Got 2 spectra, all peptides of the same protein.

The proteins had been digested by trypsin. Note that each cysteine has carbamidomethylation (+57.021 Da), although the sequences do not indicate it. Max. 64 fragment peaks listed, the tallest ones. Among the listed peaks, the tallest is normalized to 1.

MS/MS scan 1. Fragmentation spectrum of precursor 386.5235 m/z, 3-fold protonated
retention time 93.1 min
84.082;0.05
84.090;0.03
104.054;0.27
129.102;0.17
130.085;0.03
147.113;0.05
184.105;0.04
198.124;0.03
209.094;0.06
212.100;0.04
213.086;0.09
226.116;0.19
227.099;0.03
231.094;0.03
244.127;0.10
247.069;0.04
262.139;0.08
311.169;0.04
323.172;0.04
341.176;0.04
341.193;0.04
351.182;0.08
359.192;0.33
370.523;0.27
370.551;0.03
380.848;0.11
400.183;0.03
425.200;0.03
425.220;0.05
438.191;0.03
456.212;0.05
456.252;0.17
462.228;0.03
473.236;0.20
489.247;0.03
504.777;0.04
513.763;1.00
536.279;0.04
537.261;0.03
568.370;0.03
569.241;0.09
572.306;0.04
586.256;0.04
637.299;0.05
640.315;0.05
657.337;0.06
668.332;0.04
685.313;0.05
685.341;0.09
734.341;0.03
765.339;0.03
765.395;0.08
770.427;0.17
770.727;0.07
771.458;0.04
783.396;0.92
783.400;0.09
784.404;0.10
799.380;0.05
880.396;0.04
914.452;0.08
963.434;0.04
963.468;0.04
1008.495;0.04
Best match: MDKPNVNPDK
Assignment confidence: 0.99
Matched peaks: y1 = 147.113, y2 = 262.139, y3 = 359.192, y4 = 473.236, y5 = 572.306, y7 = 783.400, y8++ = 456.252, y9++ = 513.763, b5 = 586.256, b6 = 685.341, b7 = 799.380, y1-H2O = 129.102, y1-NH3 = 130.085, y2-H2O = 244.127, y3-H2O = 341.176, y4-NH3 = 456.212, y6-H2O = 668.332, y7-H2O = 765.395, y9-H2O = 1008.495, b5-NH3 = 569.241, a6 = 657.337, prec-NH3+++ = 380.848, int(PD) = 213.086, int(PNVNPD) = 637.299, imm. K-NH3 = 84.082, imm. M = 104.054

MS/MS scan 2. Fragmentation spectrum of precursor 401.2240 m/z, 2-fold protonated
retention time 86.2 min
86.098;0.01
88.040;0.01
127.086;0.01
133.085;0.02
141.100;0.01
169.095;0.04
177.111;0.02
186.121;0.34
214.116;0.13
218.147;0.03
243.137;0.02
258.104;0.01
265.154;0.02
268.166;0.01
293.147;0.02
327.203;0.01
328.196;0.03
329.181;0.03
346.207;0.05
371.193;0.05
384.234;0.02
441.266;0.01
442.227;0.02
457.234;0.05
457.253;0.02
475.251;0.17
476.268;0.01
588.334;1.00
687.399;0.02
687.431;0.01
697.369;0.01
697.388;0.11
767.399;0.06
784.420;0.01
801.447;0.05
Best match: NVIEQAK
Assignment confidence: 0.99
Matched peaks: y2 = 218.147, y3 = 346.207, y4 = 475.251, y5 = 588.334, y6 = 687.399, b2 = 214.116, b3 = 327.203, y3-H2O = 328.196, y3-NH3 = 329.181, y4-H2O = 457.234, a2 = 186.121, prec = 801.447, int(IEQ) = 371.193, int(IEQA) = 442.227, imm. L/I = 86.098

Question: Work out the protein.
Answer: Translation initiation factor IF-2 (infB, P55972, Helicobacter pylori).

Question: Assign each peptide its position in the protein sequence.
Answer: NVIEQAK (23-29), MDKPNVNPDK (554-563).

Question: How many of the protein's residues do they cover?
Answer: covered=17; length=944 residues; coverage=2%